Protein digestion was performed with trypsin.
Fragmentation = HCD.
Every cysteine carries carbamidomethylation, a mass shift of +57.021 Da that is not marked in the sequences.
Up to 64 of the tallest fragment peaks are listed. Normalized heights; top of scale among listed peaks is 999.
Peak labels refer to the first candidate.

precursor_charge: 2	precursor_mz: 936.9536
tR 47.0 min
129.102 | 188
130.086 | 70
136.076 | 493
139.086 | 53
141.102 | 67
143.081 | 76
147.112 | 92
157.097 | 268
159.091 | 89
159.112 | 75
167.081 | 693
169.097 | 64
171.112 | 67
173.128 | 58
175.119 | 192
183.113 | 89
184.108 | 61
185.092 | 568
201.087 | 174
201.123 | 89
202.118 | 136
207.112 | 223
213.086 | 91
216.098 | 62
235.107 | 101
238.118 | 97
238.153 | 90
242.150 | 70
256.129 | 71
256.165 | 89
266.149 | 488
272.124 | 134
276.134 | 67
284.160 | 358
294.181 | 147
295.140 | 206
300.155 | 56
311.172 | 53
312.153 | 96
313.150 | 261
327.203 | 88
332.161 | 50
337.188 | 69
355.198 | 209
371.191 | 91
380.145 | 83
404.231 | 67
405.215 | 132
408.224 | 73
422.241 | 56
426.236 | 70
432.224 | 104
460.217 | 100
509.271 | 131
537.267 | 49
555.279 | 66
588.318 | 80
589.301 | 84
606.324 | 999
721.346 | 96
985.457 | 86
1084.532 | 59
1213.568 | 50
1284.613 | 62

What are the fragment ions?
129.102 y1-H2O, 130.086 y1-NH3, 136.076 imm. Y, 147.112 y1, 207.112 a2, 235.107 b2, 238.118 int. APS-H2O, 242.150 int. VAA, 256.129 int. APS, 266.149 int. PSV-H2O, 272.124 int. AAE, 284.160 int. PSV, 294.181 y2, 295.140 int. PSQ-H2O, 300.155 int. AEV, 313.150 int. PSQ, 332.161 b3, 355.198 int. APSV, 371.191 int. VAAE, 380.145 int. TYD, 404.231 y3-H2O, 405.215 y3-NH3, 422.241 y3, 426.236 int. PSVAA, 460.217 int. PSQF, 509.271 y4, 555.279 int. PSVAAE, 588.318 y5-H2O, 589.301 b6, 606.324 y5, 721.346 y6, 985.457 y8, 1084.532 y9, 1213.568 y10, 1284.613 y11

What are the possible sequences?
YAPSVAAEVTYDPSQFK
Estimated confidence: firm, 99%

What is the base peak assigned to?
m/z 606.324 = y5; the last 5 residues (PSQFK), charge 1+.